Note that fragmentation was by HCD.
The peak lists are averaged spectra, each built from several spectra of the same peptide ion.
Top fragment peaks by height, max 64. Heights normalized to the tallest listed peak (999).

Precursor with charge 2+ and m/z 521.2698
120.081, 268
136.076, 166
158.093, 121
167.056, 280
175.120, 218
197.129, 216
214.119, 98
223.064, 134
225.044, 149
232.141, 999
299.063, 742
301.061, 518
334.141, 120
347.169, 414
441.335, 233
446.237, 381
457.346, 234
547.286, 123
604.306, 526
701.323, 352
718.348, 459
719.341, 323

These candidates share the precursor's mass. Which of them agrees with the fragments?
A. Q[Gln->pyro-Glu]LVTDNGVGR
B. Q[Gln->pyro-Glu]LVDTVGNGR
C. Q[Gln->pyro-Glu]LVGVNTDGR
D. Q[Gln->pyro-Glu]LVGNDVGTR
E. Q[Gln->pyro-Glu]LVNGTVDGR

Final answer: E, Q[Gln->pyro-Glu]LVNGTVDGR. Counting the matched b and y ions gives 3 for A, 3 for B, 4 for C, 3 for D and 7 for E.

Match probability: 99%
Fragment annotation: y1-NH3 (158.093) | y1 (175.120) | a2 (197.129) | internal-VN (214.119) | y2 (232.141) | y3 (347.169) | y4 (446.237) | y5 (547.286) | y6 (604.306) | y7-NH3 (701.323) | y7 (718.348) | y7 M+1 (719.341)